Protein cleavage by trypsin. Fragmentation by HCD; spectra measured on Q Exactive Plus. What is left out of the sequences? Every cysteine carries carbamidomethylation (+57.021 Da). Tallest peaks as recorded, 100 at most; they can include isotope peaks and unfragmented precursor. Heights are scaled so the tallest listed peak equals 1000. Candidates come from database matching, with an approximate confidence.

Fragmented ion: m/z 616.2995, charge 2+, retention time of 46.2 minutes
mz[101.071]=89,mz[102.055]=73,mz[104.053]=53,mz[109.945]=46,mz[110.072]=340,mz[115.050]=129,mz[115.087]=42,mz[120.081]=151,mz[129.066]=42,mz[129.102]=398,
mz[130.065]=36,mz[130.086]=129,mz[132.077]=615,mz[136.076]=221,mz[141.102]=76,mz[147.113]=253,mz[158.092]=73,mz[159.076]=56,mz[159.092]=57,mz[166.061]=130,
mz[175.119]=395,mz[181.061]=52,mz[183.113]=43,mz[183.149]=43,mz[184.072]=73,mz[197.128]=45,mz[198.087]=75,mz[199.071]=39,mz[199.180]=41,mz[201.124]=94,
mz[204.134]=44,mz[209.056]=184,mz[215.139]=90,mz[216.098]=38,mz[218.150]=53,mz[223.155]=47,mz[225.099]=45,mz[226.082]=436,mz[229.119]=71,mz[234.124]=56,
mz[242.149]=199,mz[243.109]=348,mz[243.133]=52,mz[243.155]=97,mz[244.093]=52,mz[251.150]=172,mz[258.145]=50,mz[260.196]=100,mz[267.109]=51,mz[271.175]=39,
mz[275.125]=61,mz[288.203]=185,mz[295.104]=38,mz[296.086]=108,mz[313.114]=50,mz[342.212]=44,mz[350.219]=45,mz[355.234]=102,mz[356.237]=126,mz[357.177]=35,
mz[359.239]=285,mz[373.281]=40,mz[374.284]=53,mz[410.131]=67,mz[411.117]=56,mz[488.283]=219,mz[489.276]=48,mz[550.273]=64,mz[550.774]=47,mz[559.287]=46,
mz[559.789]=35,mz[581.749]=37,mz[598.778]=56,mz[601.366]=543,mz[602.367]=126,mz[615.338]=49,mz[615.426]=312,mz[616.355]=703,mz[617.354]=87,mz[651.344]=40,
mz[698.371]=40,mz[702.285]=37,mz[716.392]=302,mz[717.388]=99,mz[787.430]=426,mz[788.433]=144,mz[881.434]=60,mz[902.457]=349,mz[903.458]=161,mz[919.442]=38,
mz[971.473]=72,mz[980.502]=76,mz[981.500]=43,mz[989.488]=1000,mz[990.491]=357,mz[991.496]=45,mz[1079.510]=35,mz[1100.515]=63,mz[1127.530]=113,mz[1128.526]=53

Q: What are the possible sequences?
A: NQSDADLEALR (confident)

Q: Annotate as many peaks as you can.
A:
101.071,imm Q
102.055,imm E
158.092,y(1)-NH3
175.119,y(1)
198.087,QS-H2O internal
201.124,DL-CO internal
215.139,LE-CO internal
216.098,QS internal
225.099,b(2)-H2O
226.082,b(2)-NH3
229.119,DL internal
243.109,b(2)
243.133,LE internal
271.175,y(2)-NH3
288.203,y(2)
313.114,b(3)-NH3
342.212,y(3)-NH3
359.239,y(3)
488.283,y(4)
550.273,y(10)-H2O 2+
550.774,y(10)-H2O 2+ iso1
601.366,y(5)
602.367,y(5) iso1
716.392,y(6)
787.430,y(7)
788.433,y(7) iso1
902.457,y(8)
903.458,y(8) iso1
971.473,y(9)-H2O
989.488,y(9)
990.491,y(9) iso1
991.496,y(9) iso2
1100.515,y(10)-NH3